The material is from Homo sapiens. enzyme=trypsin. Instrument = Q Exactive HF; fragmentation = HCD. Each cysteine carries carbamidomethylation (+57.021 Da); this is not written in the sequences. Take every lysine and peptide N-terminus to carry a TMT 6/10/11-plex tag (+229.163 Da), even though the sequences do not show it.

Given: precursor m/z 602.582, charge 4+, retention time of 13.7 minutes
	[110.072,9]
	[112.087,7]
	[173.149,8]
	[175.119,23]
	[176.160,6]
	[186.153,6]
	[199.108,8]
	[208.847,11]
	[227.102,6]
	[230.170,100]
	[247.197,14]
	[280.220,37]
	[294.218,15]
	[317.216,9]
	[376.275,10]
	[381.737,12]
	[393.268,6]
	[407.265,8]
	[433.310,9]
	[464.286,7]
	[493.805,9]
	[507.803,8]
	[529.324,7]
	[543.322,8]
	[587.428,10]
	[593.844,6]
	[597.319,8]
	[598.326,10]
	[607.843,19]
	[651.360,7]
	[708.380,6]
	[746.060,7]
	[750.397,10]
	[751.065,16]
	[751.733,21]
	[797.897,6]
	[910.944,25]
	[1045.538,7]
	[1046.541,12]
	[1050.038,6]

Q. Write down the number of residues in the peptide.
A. It has 15 residues.

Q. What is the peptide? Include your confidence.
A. {"KPENSAESNTEETKR": "99%"}

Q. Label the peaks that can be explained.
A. imm. R-17 at 112.087, y_1 at 175.119, tag ion at 230.170, b_1^2+ at 294.218, y_3^2+ at 317.216, y_4^2+ at 381.737, b_3^2+ at 407.265, b_4^2+ at 464.286, b_5^2+ at 507.803, b_6^2+ at 543.322, b_1 at 587.428, y_8^2+ at 597.319, prec-17^4+ at 598.326, b_7^2+ at 607.843, b_8^2+ at 651.360, b_9^2+ at 708.380, b_10-17^2+ at 750.397, y_12^2+ at 797.897, y_14^2+ at 910.944

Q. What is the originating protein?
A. Protein SAAL1 (SAAL1, Q96ER3), residues 369 to 383.

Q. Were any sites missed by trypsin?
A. Cleavage was missed after K14, for a total of 1.

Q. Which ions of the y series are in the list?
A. y1, y3, y4, y8, y12 and y14.

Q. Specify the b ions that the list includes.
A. b1, b3, b4, b5, b6, b7, b8 and b9.